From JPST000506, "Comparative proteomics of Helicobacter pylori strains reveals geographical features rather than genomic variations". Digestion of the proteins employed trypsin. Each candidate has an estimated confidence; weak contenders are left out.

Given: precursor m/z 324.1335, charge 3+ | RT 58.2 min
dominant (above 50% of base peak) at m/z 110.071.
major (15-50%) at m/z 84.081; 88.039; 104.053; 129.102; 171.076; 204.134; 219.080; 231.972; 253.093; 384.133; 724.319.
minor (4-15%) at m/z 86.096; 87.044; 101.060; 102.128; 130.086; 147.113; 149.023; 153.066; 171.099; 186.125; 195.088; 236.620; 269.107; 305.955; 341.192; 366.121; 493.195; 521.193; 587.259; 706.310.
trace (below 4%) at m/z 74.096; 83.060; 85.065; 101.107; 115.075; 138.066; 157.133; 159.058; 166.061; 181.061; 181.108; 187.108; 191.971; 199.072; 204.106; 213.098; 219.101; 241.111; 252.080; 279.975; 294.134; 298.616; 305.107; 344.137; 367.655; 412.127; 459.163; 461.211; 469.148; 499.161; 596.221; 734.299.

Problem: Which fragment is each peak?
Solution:
| m/z | ion |
|---|---|
| 84.081 | immonium K-NH3 |
| 88.039 | a_1 |
| 101.107 | immonium K |
| 104.053 | immonium M |
| 110.071 | immonium H |
| 129.102 | y_1-H2O |
| 130.086 | y_1-NH3 |
| 147.113 | y_1 |
| 171.099 | y_3++ |
| 186.125 | y_2-H2O |
| 187.108 | y_2-NH3 |
| 195.088 | HG internal |
| 204.134 | y_2 |
| 219.080 | a_2 |
| 236.620 | y_4++ |
| 241.111 | MH-CO internal |
| 253.093 | HD internal |
| 269.107 | MH internal |
| 294.134 | y_5++ |
| 341.192 | y_3 |
| 366.121 | b_3-H2O |
| 384.133 | b_3 |
| 499.161 | b_4 |
| 521.193 | HDMH internal |
| 587.259 | y_5 |
| 706.310 | y_6-H2O |
| 724.319 | y_6 |

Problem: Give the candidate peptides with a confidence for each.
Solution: DMHDMHGK, secure, 99%